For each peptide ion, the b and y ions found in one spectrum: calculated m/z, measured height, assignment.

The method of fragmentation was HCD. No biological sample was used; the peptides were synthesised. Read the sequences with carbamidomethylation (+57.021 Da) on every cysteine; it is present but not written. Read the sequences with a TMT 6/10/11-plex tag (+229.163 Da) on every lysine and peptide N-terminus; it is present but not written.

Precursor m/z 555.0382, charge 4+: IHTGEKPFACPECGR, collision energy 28
mz:175.119 ab:30 (y1)
mz:232.140 ab:30 (y2)
mz:240.660 ab:70 (b2^2)
mz:291.184 ab:70 (b3^2)
mz:309.637 ab:380 (y5^2)
mz:319.695 ab:40 (b4^2)
mz:343.254 ab:60 (b1)
mz:375.566 ab:410 (b6^3)
mz:384.216 ab:110 (b5^2)
mz:389.652 ab:130 (y6^2)
mz:392.171 ab:110 (y3)
mz:407.917 ab:120 (b7^3)
mz:456.940 ab:310 (b8^3)
mz:480.313 ab:140 (b2)
mz:480.619 ab:529 (b9^3)
mz:521.214 ab:90 (y4)
mz:533.962 ab:539 (b10^3)
mz:547.231 ab:180 (y9^2)
mz:562.845 ab:719 (b6^2)
mz:566.313 ab:10 (b11^3)
mz:579.947 ab:20 (y13^3)
mz:609.327 ab:20 (b12^3)
mz:618.266 ab:999 (y5)
mz:638.382 ab:10 (b4)
mz:681.678 ab:20 (b14^3)
mz:684.906 ab:60 (b8^2)
mz:720.424 ab:220 (b9^2)
mz:725.860 ab:40 (y10^2)
mz:767.425 ab:20 (b5)
mz:778.297 ab:130 (y6)
mz:790.382 ab:20 (y11^2)
mz:800.440 ab:110 (b10^2)
mz:818.892 ab:60 (y12^2)
mz:849.334 ab:90 (y7)
mz:869.416 ab:20 (y13^2)
mz:996.403 ab:20 (y8)
mz:1093.455 ab:40 (y9)

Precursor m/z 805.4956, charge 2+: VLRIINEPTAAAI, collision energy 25
mz:132.102 ab:20 (y1)
mz:203.139 ab:60 (y2)
mz:274.176 ab:20 (y3)
mz:329.239 ab:30 (b1)
mz:442.323 ab:10 (b2)
mz:469.821 ab:10 (b6^2)
mz:534.342 ab:110 (b7^2)
mz:543.314 ab:110 (y6)
mz:582.869 ab:20 (b8^2)
mz:633.393 ab:70 (b9^2)
mz:668.911 ab:350 (b10^2)
mz:672.356 ab:10 (y7)
mz:704.430 ab:879 (b11^2)
mz:739.948 ab:999 (b12^2)
mz:786.399 ab:10 (y8)
mz:824.592 ab:40 (b5)
mz:938.635 ab:20 (b6)
mz:1067.677 ab:70 (b7)
mz:1336.815 ab:20 (b10)
mz:1407.852 ab:10 (b11)

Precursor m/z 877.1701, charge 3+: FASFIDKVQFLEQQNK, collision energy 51
mz:376.276 ab:310 (y1)
mz:377.239 ab:999 (b1)
mz:448.276 ab:589 (b2)
mz:490.319 ab:240 (y2)
mz:535.308 ab:799 (b3)
mz:618.377 ab:100 (y3)
mz:634.376 ab:100 (b7^2)
mz:682.376 ab:410 (b4)
mz:683.910 ab:30 (b8^2)
mz:746.436 ab:50 (y4)
mz:747.940 ab:30 (b9^2)
mz:795.460 ab:170 (b5)
mz:875.478 ab:40 (y5)
mz:910.487 ab:509 (b6)
mz:1267.745 ab:30 (b7)

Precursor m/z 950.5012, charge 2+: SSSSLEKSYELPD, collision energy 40
mz:231.098 ab:889 (y2)
mz:317.202 ab:390 (b1)
mz:344.182 ab:70 (y3)
mz:404.234 ab:250 (b2)
mz:491.266 ab:240 (b3)
mz:578.298 ab:460 (b4)
mz:589.345 ab:370 (b7^2)
mz:632.861 ab:529 (b8^2)
mz:691.382 ab:430 (b5)
mz:714.393 ab:490 (b9^2)
mz:778.914 ab:999 (b10^2)
mz:820.425 ab:599 (b6)
mz:835.456 ab:70 (b11^2)
mz:1080.578 ab:40 (y7)
mz:1177.683 ab:40 (b7)
mz:1264.715 ab:40 (b8)

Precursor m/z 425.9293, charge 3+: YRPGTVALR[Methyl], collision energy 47
mz:189.135 ab:999 (y1)
mz:275.171 ab:50 (b2^2)
mz:287.190 ab:90 (y5^2)
mz:302.219 ab:100 (y2)
mz:315.700 ab:40 (y6^2)
mz:364.227 ab:20 (y7^2)
mz:393.234 ab:999 (b1)
mz:402.732 ab:130 (b5^2)
mz:442.277 ab:10 (y8^2)
mz:452.266 ab:50 (b6^2)
mz:472.324 ab:110 (y4)
mz:487.785 ab:10 (b7^2)
mz:544.327 ab:20 (b8^2)
mz:549.335 ab:10 (b2)
mz:573.372 ab:80 (y5)
mz:630.393 ab:130 (y6)
mz:703.409 ab:10 (b4)
mz:727.446 ab:190 (y7)
mz:804.457 ab:120 (b5)
mz:903.525 ab:20 (b6)

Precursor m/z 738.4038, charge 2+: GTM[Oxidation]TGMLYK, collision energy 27
mz:287.192 ab:270 (b1)
mz:376.276 ab:999 (y1)
mz:388.239 ab:360 (b2)
mz:535.275 ab:160 (b3)
mz:539.339 ab:629 (y2)
mz:652.423 ab:380 (y3)
mz:783.464 ab:140 (y4)
mz:824.384 ab:140 (b6)
mz:840.485 ab:390 (y5)
mz:937.468 ab:370 (b7)
mz:941.533 ab:120 (y6)
mz:1100.532 ab:290 (b8)

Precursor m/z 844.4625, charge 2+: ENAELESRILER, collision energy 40
mz:175.119 ab:999 (y1)
mz:304.162 ab:80 (y2)
mz:359.213 ab:539 (b1)
mz:387.235 ab:40 (y6^2)
mz:417.246 ab:120 (y3)
mz:473.256 ab:390 (b2)
mz:508.298 ab:40 (y8^2)
mz:530.330 ab:180 (y4)
mz:544.293 ab:300 (b3)
mz:579.801 ab:250 (b8^2)
mz:608.338 ab:20 (y10^2)
mz:636.343 ab:70 (b9^2)
mz:665.360 ab:110 (y11^2)
mz:673.335 ab:879 (b4)
mz:692.885 ab:90 (b10^2)
mz:757.407 ab:300 (b11^2)
mz:773.463 ab:160 (y6)
mz:786.419 ab:490 (b5)
mz:902.505 ab:30 (y7)
mz:915.462 ab:519 (b6)
mz:1002.494 ab:150 (b7)
mz:1015.589 ab:60 (y8)
mz:1158.595 ab:60 (b8)
mz:1329.712 ab:80 (y11)
mz:1513.806 ab:250 (b11)

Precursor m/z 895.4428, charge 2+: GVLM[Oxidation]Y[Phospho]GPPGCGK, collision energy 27
mz:287.192 ab:320 (b1)
mz:376.276 ab:939 (y1)
mz:386.260 ab:999 (b2)
mz:433.297 ab:699 (y2)
mz:499.344 ab:799 (b3)
mz:593.328 ab:230 (y3)
mz:646.380 ab:310 (b4)
mz:747.402 ab:340 (y5)
mz:844.455 ab:979 (y6)
mz:889.409 ab:360 (b5)
mz:901.476 ab:999 (y7)
mz:946.431 ab:470 (b6)
mz:1144.506 ab:330 (y8)
mz:1291.541 ab:240 (y9)
mz:1404.625 ab:330 (y10)

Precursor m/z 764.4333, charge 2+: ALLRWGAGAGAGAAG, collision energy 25
mz:147.076 ab:60 (y2)
mz:275.135 ab:20 (y4)
mz:301.207 ab:100 (b1)
mz:403.194 ab:30 (y6)
mz:414.291 ab:60 (b2)
mz:527.375 ab:50 (b3)
mz:563.340 ab:60 (b9^2)
mz:627.369 ab:170 (b11^2)
mz:655.880 ab:220 (b12^2)
mz:683.477 ab:60 (b4)
mz:691.399 ab:789 (b13^2)
mz:726.917 ab:999 (b14^2)
mz:845.390 ab:40 (y11)
mz:997.614 ab:40 (b7)
mz:1001.491 ab:40 (y12)
mz:1114.575 ab:60 (y13)
mz:1125.673 ab:40 (b9)
mz:1227.659 ab:60 (y14)
mz:1253.732 ab:30 (b11)

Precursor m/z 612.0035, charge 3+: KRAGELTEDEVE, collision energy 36
mz:148.060 ab:240 (y1)
mz:247.129 ab:110 (y2)
mz:500.819 ab:40 (b5^2)
mz:557.361 ab:20 (b6^2)
mz:607.885 ab:50 (b7^2)
mz:672.406 ab:110 (b8^2)
mz:729.919 ab:999 (b9^2)
mz:794.441 ab:819 (b10^2)
mz:843.975 ab:50 (b11^2)

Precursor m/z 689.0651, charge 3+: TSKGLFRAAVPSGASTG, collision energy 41
mz:177.087 ab:999 (y2)
mz:264.119 ab:120 (y3)
mz:331.218 ab:156 (b1)
mz:388.258 ab:60 (b3^2)
mz:416.768 ab:72 (b4^2)
mz:418.250 ab:84 (b2)
mz:473.310 ab:217 (b5^2)
mz:546.845 ab:169 (b6^2)
mz:576.262 ab:156 (y7)
mz:624.895 ab:205 (b7^2)
mz:660.414 ab:144 (b8^2)
mz:695.932 ab:819 (b9^2)
mz:745.466 ab:710 (b10^2)
mz:793.993 ab:60 (b11^2)
mz:837.509 ab:205 (b12^2)
mz:866.020 ab:987 (b13^2)
mz:901.538 ab:265 (b14^2)
mz:945.054 ab:72 (b15^2)

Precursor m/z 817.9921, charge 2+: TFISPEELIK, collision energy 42
mz:331.218 ab:450 (b1)
mz:376.276 ab:999 (y1)
mz:478.286 ab:739 (b2)
mz:479.295 ab:80 (y6^2)
mz:489.360 ab:450 (y2)
mz:591.370 ab:320 (b3)
mz:602.444 ab:170 (y3)
mz:678.402 ab:360 (b4)
mz:731.486 ab:150 (y4)
mz:904.498 ab:80 (b6)
mz:957.582 ab:300 (y6)
mz:1033.540 ab:230 (b7)
mz:1044.614 ab:170 (y7)